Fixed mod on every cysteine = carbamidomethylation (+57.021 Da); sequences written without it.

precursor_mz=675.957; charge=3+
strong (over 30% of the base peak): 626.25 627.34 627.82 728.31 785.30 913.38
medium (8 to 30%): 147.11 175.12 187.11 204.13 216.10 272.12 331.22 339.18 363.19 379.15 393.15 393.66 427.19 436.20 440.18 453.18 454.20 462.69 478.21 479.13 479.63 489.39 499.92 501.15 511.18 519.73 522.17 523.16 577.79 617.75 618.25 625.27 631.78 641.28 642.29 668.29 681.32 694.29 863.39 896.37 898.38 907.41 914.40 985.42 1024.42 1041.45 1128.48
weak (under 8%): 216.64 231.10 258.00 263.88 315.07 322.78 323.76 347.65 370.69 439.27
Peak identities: 147.11 = y1 | 231.10 = y4-NH3²⁺ | 363.19 = y3 | 393.15 = b9²⁺ | 436.20 = b5-H2O | 454.20 = b5 | 478.21 = y4 | 625.27 = b8 | 641.28 = y5 | 728.31 = y6 | 785.30 = b9 | 896.37 = y8-NH3 | 898.38 = b10 | 913.38 = y8 | 985.42 = b11 | 1024.42 = y9-NH3 | 1041.45 = y9 | 1128.48 = y10
Rank 1: ATGHSGGGCISQGQSYDTDK [0.99]
PTMs: only the fixed ones
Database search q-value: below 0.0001
Source protein: Ketosamine-3-kinase (Fn3krp, Q8K274)
Protein positions: 16-35
Species: Mus musculus
Measured neutral mass: 2024.849 Da
Residues whose order the peaks leave open: A1-S5, G13-Q14, T18-D19

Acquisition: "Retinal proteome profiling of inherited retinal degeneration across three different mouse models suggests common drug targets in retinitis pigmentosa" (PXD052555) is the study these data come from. Sample: Mus musculus. Sample details: material: retina; genotype: wild type; health: healthy; time: postnatal day 38; setting: dark rearing to postnatal day 28, then cyclic light rearing for 9 days; sex: female. Proteins were subjected to digestion with trypsin. Tandem mass spectra were obtained on Q Exactive by means of HCD fragmentation.